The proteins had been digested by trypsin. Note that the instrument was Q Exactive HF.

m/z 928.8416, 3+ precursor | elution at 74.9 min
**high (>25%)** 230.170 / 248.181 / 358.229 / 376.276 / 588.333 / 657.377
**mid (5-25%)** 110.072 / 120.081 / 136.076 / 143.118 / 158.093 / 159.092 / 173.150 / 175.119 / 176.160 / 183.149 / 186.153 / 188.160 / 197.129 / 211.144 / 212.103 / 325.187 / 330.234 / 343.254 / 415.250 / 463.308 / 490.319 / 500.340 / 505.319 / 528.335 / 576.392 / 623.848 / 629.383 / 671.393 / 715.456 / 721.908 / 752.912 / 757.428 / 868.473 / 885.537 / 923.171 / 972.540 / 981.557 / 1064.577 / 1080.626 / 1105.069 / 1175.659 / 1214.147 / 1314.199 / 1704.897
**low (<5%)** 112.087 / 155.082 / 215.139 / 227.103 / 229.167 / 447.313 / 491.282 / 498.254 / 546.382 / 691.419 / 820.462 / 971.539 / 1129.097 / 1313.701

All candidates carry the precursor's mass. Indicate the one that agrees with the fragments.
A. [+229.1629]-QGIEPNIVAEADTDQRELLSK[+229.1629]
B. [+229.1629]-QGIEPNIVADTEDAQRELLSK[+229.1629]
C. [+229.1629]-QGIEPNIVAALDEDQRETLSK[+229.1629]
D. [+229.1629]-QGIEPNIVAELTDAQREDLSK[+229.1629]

D, sequence [+229.1629]-QGIEPNIVAELTDAQREDLSK[+229.1629]. b and y ions matched to peaks: 16 for A, 15 for B, 15 for C and 20 for D.

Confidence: secure
Ion assignments:
immonium R-NH3	112.087
internal LT-H2O	197.129
internal PN	212.103
internal LT	215.139
internal EP	227.103
cleaved tag	230.170
internal PNI	325.187
a1	330.234
b1	358.229
y1	376.276
b2	415.250
y2	463.308
a3	500.340
b3	528.335
y3	576.392
y8++	588.333
a4	629.383
b4	657.377
y4	691.419
y11++	752.912
y5	820.462
b6	868.473
precursor-NH3+++	923.171
b7	981.557
y17++	1064.577
b8	1080.626
b18++	1105.069
y18++	1129.097
y8	1175.659
y20++	1214.147
y13	1704.897